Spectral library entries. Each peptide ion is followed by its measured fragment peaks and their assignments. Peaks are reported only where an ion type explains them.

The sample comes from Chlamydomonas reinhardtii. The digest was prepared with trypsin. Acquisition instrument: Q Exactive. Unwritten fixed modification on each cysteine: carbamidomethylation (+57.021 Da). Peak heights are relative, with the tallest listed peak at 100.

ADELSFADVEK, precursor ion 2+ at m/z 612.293
276.154 (30) y2
330.163 (19) internal ELS
490.253 (40) y4
561.283 (20) y5
708.352 (100) y6
777.373 (4) y7-H2O
795.391 (92) y7
908.466 (87) y8
1019.502 (34) y9-H2O
1037.511 (56) y9
1152.521 (17) y10
Probability correct: 0.99

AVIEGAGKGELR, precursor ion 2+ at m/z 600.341
474.262 (5) y4
515.289 (7) y10(2+)
515.789 (8) y10(2+)+i
602.368 (6) y5
659.388 (12) y6
787.437 (20) y8
898.484 (3) y9-H2O
899.442 (3) y9-NH3
912.488 (7) b10
916.488 (18) y9
1029.580 (7) y10
1199.676 (100) prec
Probability correct: 0.99

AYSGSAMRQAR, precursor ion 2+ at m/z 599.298
304.128 (13) b3-H2O
374.211 (13) y3
466.197 (10) b5
473.237 (15) y9-H2O(2+)
537.232 (9) b6
590.296 (14) prec-H2O(2+)
590.793 (23) prec-NH3(2+)
661.361 (27) y5
732.396 (100) y6
819.435 (36) y7
876.457 (46) y8
963.482 (85) y9
Probability correct: 0.99

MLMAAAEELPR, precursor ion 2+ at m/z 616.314
217.137 (10) a2
358.163 (8) b3-H2O
387.207 (9) internal LMAA
447.212 (6) b4
514.293 (5) y4
518.248 (4) b5
550.796 (7) y10(2+)
643.342 (11) y5
714.368 (17) y6
785.408 (35) y7
856.452 (100) y8
987.502 (23) y9
1100.576 (4) y10
Probability correct: 0.99